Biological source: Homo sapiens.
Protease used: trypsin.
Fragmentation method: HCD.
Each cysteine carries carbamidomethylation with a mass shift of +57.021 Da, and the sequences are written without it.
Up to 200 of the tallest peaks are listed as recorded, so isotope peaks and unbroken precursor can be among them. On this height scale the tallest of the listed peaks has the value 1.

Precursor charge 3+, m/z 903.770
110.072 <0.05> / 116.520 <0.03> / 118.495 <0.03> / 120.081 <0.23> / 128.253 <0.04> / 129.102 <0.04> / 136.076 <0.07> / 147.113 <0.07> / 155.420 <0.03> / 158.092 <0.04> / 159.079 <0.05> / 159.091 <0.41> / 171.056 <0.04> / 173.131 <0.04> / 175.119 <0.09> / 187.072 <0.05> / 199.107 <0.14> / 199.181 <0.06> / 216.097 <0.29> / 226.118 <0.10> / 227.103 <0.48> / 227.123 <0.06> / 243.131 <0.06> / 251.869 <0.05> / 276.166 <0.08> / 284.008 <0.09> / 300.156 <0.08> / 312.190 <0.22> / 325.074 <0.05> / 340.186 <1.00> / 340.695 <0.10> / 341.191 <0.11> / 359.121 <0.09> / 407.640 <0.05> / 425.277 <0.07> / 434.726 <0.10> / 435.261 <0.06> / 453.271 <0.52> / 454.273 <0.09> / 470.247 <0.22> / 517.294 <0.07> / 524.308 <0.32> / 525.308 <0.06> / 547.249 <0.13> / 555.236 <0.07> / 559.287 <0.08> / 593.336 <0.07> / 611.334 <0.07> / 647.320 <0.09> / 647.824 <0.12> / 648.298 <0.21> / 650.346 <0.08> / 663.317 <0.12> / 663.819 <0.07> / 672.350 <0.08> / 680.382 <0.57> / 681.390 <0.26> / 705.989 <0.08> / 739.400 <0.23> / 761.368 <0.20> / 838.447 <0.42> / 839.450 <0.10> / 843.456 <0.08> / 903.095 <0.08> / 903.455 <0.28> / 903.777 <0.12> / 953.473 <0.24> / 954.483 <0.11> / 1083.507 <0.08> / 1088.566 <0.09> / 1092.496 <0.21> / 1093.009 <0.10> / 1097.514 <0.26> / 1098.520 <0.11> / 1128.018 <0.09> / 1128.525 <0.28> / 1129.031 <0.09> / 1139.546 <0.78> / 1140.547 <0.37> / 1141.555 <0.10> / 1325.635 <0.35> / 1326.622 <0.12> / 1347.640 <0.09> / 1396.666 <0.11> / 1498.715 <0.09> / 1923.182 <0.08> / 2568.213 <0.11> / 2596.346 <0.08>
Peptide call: (+42.01)-EGLLASGAEGGDLTAWGEDGTPLGHTR (confidence 90%)
Theoretical neutral mass: 2708.2678 Da; Bond coverage: 11 of 26; Protein match: WD repeat-containing protein 53 (WDR53, Q7Z5U6); Taxon: Homo sapiens; Measured neutral mass: 2708.288 Da
Fragment assignments:
mz,ion
110.072,Imm-H
158.092,y1-NH3
159.091,Imm-W
175.119,y1
216.097,int. ASG
276.166,y2
312.190,int. TPL
340.695,y6 2+
359.121,int. EGGD
470.247,y4
663.317,y12 2+
663.819,y12 2+ 13C
680.382,y6
681.390,y6 13C
838.447,y8
839.450,y8 13C
953.473,y9
954.483,y9 13C
1083.507,y22-H2O 2+
1092.496,y22 2+
1128.018,y23 2+
1139.546,y11
1140.547,y11 13C
1141.555,y11 13C2
1325.635,y12
1396.666,y13